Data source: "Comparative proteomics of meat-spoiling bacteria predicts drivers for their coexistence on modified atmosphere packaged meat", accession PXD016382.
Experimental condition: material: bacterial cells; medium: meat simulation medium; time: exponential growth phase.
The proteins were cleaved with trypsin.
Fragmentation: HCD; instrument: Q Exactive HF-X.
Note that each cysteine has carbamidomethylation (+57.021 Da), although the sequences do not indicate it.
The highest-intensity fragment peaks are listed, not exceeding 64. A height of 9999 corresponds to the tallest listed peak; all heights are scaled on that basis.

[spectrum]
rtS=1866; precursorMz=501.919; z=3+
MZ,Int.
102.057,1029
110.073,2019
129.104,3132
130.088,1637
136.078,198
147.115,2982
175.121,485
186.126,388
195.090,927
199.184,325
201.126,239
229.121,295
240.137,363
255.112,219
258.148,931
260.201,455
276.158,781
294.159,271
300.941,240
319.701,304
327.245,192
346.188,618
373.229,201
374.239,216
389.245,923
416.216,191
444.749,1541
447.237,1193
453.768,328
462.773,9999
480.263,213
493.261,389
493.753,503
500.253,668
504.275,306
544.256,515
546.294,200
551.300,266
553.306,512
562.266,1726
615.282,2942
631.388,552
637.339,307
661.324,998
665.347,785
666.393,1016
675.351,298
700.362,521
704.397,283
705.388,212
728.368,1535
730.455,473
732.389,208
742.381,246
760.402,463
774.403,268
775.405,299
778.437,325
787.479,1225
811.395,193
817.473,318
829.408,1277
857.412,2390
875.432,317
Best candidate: KVVEEDELDTGNR
Confidence in the match: 0.90
Elemental formula: C61H102N18O26
Explained intensity: 15%
Bonds covered: 7 of 12
Source protein: 3-dehydroquinate synthase (aroB, A0AAW9K1I0)
Organism: Carnobacterium maltaromaticum
Observed mass: 1502.735 Da
Order taken from the database: K1-V3, E4-D6, G11-N12
What each peak is: 175.12 = y1, 346.19 = y3, 447.24 = y4, 562.27 = y5, 675.35 = y6, 327.25 = b3, 700.36 = b6, 829.41 = b7, 544.26 = y5-H2O, 811.40 = b7-H2O, 102.06 = immonium E
Apparently also in the isolation window: DRLDDIEK (2+), giving 147.12 = y1, 276.16 = y2, 389.25 = y3, 500.25 = b4, 504.28 = y4, 615.28 = b5, 728.37 = b6, 732.39 = y6, 857.41 = b7